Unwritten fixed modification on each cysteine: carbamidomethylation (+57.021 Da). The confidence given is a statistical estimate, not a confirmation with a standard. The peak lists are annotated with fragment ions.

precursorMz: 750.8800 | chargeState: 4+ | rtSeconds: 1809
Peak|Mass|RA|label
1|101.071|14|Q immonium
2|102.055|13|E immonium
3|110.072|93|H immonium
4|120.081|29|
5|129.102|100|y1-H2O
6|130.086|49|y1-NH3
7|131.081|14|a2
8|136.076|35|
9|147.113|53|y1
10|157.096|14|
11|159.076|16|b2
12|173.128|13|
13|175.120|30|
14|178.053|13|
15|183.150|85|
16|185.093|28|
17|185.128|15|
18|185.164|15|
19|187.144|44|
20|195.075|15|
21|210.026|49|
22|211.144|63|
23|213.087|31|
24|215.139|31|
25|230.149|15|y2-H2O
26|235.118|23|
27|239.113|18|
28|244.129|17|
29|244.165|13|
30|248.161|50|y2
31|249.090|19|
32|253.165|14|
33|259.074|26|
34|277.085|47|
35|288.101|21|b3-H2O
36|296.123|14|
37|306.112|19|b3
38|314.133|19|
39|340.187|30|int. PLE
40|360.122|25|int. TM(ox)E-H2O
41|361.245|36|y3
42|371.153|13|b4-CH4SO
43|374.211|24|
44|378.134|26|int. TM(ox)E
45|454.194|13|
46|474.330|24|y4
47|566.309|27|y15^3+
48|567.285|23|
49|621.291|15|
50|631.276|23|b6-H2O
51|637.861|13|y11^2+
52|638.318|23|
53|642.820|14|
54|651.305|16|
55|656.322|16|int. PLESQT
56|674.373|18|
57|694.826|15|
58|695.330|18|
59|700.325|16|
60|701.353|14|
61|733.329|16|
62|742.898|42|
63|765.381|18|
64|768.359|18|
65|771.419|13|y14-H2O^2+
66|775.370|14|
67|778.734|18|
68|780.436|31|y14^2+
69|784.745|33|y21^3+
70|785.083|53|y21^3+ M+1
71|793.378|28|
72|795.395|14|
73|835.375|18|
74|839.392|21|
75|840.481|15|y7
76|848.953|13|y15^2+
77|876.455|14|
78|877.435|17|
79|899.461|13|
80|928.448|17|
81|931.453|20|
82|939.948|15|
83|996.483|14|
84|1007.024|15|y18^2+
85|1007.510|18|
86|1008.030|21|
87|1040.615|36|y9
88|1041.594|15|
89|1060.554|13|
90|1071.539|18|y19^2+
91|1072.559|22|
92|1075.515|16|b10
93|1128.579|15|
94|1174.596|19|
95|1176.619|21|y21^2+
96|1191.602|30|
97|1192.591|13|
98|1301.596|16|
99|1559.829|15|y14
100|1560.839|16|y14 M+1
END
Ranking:
1. GTM(ox)ETLPLESQTHPTSPHSLQTHILTK (99%)
Modified residues: oxidation on M3; Explained intensity: 41%; Species: Homo sapiens; Precursor neutral mass: 2999.491 Da; Residues whose order the peaks leave open: G1-T2, E4-L6, P7-L8, Q11-T12, P14-S16, P17-H18, S19-L20, Q21-H23

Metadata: The sample comes from Homo sapiens. Sample conditions: material: ejaculated spermatozoa. Protein digestion was performed with trypsin. The peptide ions were fragmented by HCD.